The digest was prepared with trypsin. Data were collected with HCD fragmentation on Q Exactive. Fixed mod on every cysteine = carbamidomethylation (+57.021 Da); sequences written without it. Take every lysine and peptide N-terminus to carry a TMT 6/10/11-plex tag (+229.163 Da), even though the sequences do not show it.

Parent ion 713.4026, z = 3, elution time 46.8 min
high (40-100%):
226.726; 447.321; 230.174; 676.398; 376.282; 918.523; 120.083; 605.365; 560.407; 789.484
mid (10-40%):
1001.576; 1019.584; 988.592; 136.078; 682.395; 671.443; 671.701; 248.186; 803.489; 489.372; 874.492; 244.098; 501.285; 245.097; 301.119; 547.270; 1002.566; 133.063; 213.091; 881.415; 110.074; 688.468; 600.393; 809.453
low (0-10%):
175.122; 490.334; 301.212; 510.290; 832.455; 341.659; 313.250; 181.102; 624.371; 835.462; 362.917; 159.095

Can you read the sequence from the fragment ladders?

For the precursor at m/z 713.4026 in charge state 3+, the neutral mass is 2137.186 Da.

y series (read from the C-terminus; start 19.018, water plus a proton):
y1 376.282: +357.264 = K(+229.16)
y2 447.321: +71.039 = A
y3 560.407: +113.086 = L/I
y4 688.468: +128.061 = Q
y5 803.489: +115.021 = D
What remains between the final y ion and the whole peptide (MH+)? 1334.70 = a gap, left open

b-ion ladder, read starting at the N-terminus, from a single proton (1.007):
b2 490.334: +489.327 = a gap (could be F + L/I, after taking off the terminal +229.16, in either order)
b3 605.365: +115.031 = a gap consistent with D
b4 676.398: +71.033 = A
b5 789.484: +113.086 = L/I
b6 918.523: +129.039 = E
b7 1019.584: +101.061 = T

Between the cleavages of b 1019.584 and y 803.489, by the precursor mass: 316.13 = a gap (could be C(+57.02) + R, in either order)

Combined: (489.327 Da)(115.031 Da)ALET(316.13 Da)DQLAK. These steps give only the mass of each gap. Each L may be isoleucine.

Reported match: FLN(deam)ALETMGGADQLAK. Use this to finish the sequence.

Gap 489.327 -> (tmt)-FL (489.315)
Gap 115.031 -> N(deam) (115.027)
Gap 316.13 -> MGGA (316.121)
Whole peptide: calculated 2137.149 Da, measured 2137.186.

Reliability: confident
Annotated peaks: 376.282 is y(1) | 447.321 is y(2) | 560.407 is y(3) | 688.468 is y(4) | 803.489 is y(5) | 988.592 is y(8) | 490.334 is b(2) | 605.365 is b(3) | 676.398 is b(4) | 789.484 is b(5) | 918.523 is b(6) | 1019.584 is b(7) | 671.443 is y(4)-NH3 | 1001.576 is b(7)-H2O | 1002.566 is b(7)-NH3 | 244.098 is int DQ | 301.119 is int GGAD | 120.083 is imm(F) | 230.174 is whole tag